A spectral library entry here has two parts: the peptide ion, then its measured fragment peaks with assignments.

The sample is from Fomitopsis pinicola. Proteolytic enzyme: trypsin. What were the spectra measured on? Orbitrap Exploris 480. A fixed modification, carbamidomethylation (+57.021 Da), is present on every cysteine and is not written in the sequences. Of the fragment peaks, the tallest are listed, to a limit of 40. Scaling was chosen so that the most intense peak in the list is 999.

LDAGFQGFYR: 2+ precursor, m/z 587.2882
120.08	286	F immonium
129.10	119	?
130.09	41	?
134.11	38	?
136.08	107	Y immonium
147.11	52	?
149.36	38	?
171.11	51	?
173.13	58	?
175.12	122	y(1)
183.12	47	?
185.16	48	?
187.14	53	?
201.12	165	a(2)
208.47	39	?
226.55	999	?
229.12	165	b(2)
244.17	68	?
288.21	48	?
293.72	41	?
476.24	40	?
542.27	123	y(4)
612.31	40	?
670.33	98	y(5)
860.53	43	?
874.42	134	y(7)
945.46	125	y(8)
1060.49	125	y(9)
P(correct): 0.99

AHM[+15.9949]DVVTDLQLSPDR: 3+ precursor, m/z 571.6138
120.08	301	?
129.10	444	?
130.09	171	?
136.08	159	?
147.11	123	?
158.09	94	y(1)-NH3
174.37	87	?
175.12	409	y(1)
175.77	93	?
185.16	132	?
201.12	88	?
226.54	999	?
226.57	599	?
229.12	95	?
248.30	86	?
255.02	216	?
256.02	257	?
360.53	868	?
387.20	153	y(3)
474.23	450	y(4)
554.17	110	?
587.31	402	y(5)
588.33	136	?
669.29	121	b(6)
698.34	197	y(6)-NH3
699.35	104	?
715.37	188	y(6)
737.36	115	?
826.41	161	?
885.38	299	b(8)
1365.93	98	?
1497.06	93	?
P(correct): 0.99